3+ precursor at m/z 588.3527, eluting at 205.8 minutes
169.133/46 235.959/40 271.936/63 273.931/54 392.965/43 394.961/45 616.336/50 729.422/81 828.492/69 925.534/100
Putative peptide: IGLVQDLVPVLEQIAR 0.90
Calculated monoisotopic mass: 1762.0353 Da; Bonds covered: 4 of 15; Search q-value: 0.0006; Order taken from the database: I1-V8, E12-R16
Explained peaks:
y5 616.336
y6 729.422
y7 828.492
y8 925.534

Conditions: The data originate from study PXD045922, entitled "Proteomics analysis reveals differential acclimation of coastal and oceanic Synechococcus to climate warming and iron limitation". Recorded for this sample: organism: Synechococcus sp; material: cells; medium: Aquil synthetic seawater. The digest was prepared with trypsin. The instrument in this experiment was Q Exactive.